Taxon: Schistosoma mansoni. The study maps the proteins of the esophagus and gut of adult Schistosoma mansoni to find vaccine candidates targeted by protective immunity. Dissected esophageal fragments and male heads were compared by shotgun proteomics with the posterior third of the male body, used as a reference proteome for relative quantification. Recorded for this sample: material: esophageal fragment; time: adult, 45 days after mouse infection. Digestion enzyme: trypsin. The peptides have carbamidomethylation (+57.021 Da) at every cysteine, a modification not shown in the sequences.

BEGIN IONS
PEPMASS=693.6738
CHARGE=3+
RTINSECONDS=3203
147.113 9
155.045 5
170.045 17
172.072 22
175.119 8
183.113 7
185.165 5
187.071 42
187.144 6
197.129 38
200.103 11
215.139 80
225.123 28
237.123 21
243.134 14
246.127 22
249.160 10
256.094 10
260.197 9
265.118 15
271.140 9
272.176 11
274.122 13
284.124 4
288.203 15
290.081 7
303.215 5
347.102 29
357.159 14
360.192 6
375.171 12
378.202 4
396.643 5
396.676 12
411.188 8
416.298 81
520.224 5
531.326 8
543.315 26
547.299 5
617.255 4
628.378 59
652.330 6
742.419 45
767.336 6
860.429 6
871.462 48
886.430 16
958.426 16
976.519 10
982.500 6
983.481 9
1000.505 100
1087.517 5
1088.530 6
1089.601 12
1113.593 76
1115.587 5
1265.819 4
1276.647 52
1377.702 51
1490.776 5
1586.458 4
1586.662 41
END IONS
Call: ELGECLTYLEENPDIRK
How sure: high
Precursor error: +0.3 ppm
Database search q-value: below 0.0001
Organism: Schistosoma mansoni
Neutral mass: 2078.000 Da
Residues the ladder does not order: E1-L2, G3-C5
Interpreted peaks:
y8: 1000.51
y3: 416.30
a2: 215.14
y9: 1113.59
y5: 628.38
y10: 1276.65
y11: 1377.70
y7: 871.46
y6: 742.42
internal-GE: 187.07
internal-GEC: 347.10
b2-H2O: 225.12
internal-CL-CO: 246.13
internal-TY-CO: 237.12
internal-TY: 265.12
internal-CLT-H2O: 357.16
b2: 243.13
internal-CL: 274.12
internal-CLT: 375.17
y1: 147.11
y8-NH3: 983.48
b4-H2O: 411.19
y4: 531.33
internal-EC: 290.08
internal-LTY-H2O: 360.19
y8-H2O: 982.50
y12: 1490.78
y2: 303.22
internal-LTY: 378.20